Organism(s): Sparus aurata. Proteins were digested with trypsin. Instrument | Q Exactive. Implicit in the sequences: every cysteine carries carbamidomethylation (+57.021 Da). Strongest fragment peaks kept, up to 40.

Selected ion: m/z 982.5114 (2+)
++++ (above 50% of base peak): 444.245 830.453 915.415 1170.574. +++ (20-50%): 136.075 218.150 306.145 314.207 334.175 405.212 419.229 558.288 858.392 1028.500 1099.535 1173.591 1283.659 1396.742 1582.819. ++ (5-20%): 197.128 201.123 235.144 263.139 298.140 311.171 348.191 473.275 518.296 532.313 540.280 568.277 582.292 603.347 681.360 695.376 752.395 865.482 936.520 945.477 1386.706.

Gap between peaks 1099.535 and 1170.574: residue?
The match is alanine (A): gap 71.039, residue mass 71.037.

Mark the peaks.
mz,ion
136.075,imm Y
201.123,y(2)-17
218.150,y(2)
235.144,a(2)
263.139,b(2)
298.140,internal-PEA
306.145,internal-AAY
334.175,b(3)
348.191,internal-AYL
405.212,b(4)
419.229,internal-AAYL
444.245,y(4)
540.280,y(5)-18
558.288,y(5)
568.277,b(5)
681.360,b(6)
858.392,y(8)
865.482,b(8)
915.415,y(9)
936.520,b(9)
1028.500,y(10)
1099.535,y(11)
1170.574,y(12)
1283.659,y(13)
1396.742,y(14)

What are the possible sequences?
YVAAYLLAALGGNENPEAK
Certainty: 99%

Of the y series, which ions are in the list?
y2, y4, y5, y8, y9, y10, y11, y12, y13 and y14.

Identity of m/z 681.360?
m/z 681.360 is due to b(6), that is, the first 6 residues (YVAAYL), charge 1+.